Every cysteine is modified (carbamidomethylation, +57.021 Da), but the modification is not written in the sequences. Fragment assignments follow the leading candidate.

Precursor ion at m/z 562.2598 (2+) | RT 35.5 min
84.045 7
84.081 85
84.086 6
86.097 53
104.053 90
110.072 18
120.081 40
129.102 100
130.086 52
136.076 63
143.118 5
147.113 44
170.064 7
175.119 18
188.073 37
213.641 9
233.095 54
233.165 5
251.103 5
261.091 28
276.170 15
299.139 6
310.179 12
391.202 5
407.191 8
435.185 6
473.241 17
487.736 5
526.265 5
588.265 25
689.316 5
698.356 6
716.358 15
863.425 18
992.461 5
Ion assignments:
- 147.113: y1 +K
- 310.179: y2 +Y
- 473.241: y3 +Y
- 588.265: y4 +D
- 716.358: y5 +K
- 863.425: y6 +F
- 992.461: y7 +E
- 261.091: b2 +ME
- 129.102: y1-H2O
- 130.086: y1-NH3
- 698.356: y5-H2O
- 487.736: y7-H2O^2
- 233.095: a2
- 276.170: internal FK
- 407.191: internal KDY
- 84.045: imm(E-H2O)
- 84.081: imm(K-NH3)
- 104.053: imm(M)
- 120.081: imm(F)
- 136.076: imm(Y)
What it could be:
- MEFKDYYK | firm, 99%
Mods: none; Chemical formula: C53H74N10O15S; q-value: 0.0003; Measured neutral mass: 1122.505 Da; Stretches of unproven order: none

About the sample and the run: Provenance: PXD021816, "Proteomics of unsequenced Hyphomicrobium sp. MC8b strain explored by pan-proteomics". Sampled organism(s): Hyphomicrobium sp. MC8b. Proteins were subjected to digestion with trypsin. MS instrument: Q Exactive HF.